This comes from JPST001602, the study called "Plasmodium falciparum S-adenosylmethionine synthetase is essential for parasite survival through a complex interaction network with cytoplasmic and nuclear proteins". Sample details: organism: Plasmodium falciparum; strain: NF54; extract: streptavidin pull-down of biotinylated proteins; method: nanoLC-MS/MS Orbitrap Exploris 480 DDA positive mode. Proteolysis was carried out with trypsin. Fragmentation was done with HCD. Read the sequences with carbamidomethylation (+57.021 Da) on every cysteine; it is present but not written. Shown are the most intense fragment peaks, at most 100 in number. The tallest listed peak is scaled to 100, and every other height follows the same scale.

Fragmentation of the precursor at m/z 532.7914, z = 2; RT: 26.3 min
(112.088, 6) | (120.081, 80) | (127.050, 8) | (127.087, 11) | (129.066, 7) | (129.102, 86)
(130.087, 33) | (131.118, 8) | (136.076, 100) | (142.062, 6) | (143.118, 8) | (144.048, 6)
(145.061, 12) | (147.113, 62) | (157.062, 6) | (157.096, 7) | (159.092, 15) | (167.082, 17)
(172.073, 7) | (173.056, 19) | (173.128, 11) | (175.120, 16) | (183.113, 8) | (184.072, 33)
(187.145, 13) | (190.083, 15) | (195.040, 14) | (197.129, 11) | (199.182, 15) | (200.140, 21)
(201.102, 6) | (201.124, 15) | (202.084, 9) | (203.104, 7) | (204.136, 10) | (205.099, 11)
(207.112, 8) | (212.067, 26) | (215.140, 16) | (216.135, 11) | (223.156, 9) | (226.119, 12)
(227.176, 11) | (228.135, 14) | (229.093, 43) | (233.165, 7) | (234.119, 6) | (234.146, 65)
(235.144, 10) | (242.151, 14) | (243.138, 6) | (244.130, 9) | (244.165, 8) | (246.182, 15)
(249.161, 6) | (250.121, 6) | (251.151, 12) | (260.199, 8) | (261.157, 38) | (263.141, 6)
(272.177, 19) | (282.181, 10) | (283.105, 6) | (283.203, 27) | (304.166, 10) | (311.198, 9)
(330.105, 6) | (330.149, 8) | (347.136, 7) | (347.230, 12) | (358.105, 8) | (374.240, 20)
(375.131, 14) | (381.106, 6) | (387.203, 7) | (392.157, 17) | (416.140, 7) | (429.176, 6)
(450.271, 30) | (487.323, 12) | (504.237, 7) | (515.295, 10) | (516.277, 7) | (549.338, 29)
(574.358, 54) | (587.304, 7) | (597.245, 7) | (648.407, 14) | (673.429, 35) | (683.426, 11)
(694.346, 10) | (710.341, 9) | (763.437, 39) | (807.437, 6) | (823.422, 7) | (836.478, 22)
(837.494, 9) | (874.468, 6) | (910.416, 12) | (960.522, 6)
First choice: NNYVSLLNK, probability 99%
Modifications: none
Chemical formula: C47H77N13O15
Theoretical neutral mass: 1063.5662 Da
Precursor mass error: +1.9 ppm
Backbone bonds with an ion: 7 of 8
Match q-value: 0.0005
Neutral mass: 1063.568 Da
Annotated peaks: 129.102 y1-H2O; 130.087 y1-NH3; 136.076 imm. Y; 147.113 y1; 201.102 a2; 212.067 b2-NH3; 229.093 b2; 244.130 y2-NH3; 244.165 y4 2+; 261.157 y2; 374.240 y3; 375.131 b3-NH3; 392.157 b3; 487.323 y4; 574.358 y5; 673.429 y6; 836.478 y7